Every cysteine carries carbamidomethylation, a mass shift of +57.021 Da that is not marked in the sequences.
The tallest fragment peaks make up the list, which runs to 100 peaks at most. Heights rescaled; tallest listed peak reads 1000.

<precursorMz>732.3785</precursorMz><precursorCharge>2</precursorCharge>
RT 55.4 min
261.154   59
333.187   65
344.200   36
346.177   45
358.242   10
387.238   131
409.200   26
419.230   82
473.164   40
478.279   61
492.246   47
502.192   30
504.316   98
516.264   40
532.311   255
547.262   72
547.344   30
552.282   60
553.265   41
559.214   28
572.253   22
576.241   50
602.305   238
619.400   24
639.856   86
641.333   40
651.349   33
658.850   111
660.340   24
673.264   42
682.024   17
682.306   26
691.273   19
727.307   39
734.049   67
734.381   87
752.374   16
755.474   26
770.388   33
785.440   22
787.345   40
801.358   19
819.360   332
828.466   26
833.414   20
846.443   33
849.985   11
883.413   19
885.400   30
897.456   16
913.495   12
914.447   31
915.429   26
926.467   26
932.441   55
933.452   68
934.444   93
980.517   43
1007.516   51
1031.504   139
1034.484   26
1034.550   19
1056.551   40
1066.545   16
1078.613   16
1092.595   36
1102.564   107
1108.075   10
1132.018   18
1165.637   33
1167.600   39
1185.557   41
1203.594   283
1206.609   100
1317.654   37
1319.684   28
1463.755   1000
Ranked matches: {"FITAVIHEGSFDK": "almost certain"}
Modifications: none | Monoisotopic mass: 1462.7456 Da | Error: -2.2 ppm | Matched intensity: 55% | Bond coverage: 9 of 12 | Specificity: one end was not made by the enzyme
Fragment ions: y5+ = 553.265, y6+ = 682.306, y7+ = 819.360, y8+ = 932.441, y9+ = 1031.504, y9++ = 516.264, y10+ = 1102.564, y11+ = 1203.594, y11++ = 602.305, y12++ = 658.850, b5+ = 532.311, b12+ = 1317.654, y7-H2O+ = 801.358, y8-H2O+ = 914.447, y8-NH3+ = 915.429, b3-H2O+ = 344.200, a5+ = 504.316, parent+ = 1463.755

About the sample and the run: The sample was taken from Flavobacterium johnsoniae. The sample: medium: CYE medium. The proteins had been digested by trypsin. The peptides were measured on timsTOF Pro.